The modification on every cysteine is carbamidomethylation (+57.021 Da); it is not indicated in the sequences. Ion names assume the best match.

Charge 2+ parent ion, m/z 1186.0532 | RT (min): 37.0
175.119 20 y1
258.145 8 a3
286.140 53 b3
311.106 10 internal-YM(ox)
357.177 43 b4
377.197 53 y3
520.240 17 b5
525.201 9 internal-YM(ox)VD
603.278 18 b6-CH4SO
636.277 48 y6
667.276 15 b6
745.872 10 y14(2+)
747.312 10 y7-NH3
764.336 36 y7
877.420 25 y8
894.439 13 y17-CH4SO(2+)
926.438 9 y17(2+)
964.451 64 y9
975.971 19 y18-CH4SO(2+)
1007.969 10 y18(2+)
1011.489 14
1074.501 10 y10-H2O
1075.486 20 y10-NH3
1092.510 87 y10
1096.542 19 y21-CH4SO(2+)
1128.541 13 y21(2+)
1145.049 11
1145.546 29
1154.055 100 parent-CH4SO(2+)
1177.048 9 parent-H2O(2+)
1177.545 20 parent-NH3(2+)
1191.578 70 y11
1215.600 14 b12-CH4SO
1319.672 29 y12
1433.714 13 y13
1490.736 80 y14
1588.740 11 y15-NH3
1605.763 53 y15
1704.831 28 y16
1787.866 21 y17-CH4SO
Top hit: DGLAYM(ox)VDGNKVQSLQGSDMAR (very strong, 99%)
Modifications: oxidation on M6
Error: -1.1 ppm
Share of listed intensity explained: 95%
Observed mass: 2370.092 Da

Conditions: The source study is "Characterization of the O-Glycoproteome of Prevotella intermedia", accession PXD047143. This sample is of Prevotella intermedia ATCC 25611 = DSM 20706 origin. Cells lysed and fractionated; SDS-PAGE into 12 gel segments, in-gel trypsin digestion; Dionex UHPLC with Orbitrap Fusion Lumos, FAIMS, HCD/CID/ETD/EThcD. Sample conditions: strain: ATCC 25611. The digestion used trypsin. Instrument: Orbitrap Fusion Lumos.